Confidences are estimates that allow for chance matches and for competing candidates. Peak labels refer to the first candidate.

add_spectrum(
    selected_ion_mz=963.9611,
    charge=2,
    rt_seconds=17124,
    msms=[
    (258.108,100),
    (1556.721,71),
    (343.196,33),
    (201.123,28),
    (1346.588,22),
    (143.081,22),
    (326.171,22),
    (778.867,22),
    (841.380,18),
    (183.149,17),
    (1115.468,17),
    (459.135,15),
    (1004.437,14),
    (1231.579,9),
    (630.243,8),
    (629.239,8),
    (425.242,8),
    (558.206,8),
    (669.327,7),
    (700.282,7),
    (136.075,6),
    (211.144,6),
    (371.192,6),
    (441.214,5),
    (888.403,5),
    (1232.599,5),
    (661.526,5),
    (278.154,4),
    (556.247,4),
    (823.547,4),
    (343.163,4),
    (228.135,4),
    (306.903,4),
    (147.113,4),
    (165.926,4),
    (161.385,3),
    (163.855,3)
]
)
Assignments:
immonium Y: 136.075
b2: 143.081
y1: 147.113
internal-IP-28: 183.149
internal-IP: 211.144
internal-VQ: 228.135
b3: 258.108
y2: 278.154
internal-DIP: 326.171
internal-DVQ: 343.163
a4: 343.196
b4: 371.192
internal-PLDV: 425.242
y3: 441.214
y4: 556.247
y5: 669.327
y13^2: 778.867
y7: 841.380
y8: 1004.437
y9-17: 1115.468
y10: 1231.579
y11: 1346.588
y13: 1556.721
Matches:
- AADIPLDVQYGDLDYMK - 99%
PTMs: none; Formula: C86H131N19O29S; Explained intensity: 80%; Neutral mass: 1925.908 Da

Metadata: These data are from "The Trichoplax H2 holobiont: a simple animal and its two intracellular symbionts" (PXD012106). Organism: Trichoplax sp. H2. Recorded for this sample: material: whole animals. Protease for the digest: trypsin. The instrument in this experiment was Q Exactive; ions were fragmented by HCD.